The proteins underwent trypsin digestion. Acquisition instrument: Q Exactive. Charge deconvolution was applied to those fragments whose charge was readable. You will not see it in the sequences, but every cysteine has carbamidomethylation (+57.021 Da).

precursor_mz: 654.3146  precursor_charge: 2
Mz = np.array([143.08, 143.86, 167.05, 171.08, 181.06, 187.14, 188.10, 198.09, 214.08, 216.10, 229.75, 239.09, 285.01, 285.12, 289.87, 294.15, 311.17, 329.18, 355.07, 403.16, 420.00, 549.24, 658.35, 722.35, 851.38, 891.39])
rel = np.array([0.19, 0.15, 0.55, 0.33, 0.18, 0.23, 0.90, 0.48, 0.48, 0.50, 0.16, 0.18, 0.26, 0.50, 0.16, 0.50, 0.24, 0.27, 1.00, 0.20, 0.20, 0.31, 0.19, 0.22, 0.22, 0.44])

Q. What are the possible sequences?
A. NTIQESNNLM[Oxidation]K
Reliability: high, 99%

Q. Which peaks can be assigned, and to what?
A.
y2+ 294.15
y6+ 722.35
y7+ 851.38
b2+ 216.10
b3+ 329.18
y6-CH4SO+ 658.35
b2-H2O+ 198.09
b3-H2O+ 311.17
a2+ 188.10

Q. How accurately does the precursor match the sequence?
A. Computed m/z 654.3166, giving -3.1 ppm error.

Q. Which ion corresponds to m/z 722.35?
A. m/z 722.35 represents y6+, namely the last 6 residues (SNNLMK), charge 1+.

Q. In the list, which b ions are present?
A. b2 and b3.

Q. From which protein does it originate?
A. Ribosome-binding protein (DASC09_006670, A0AAV5QF23, Saccharomycopsis crataegensis), residues 187 to 197.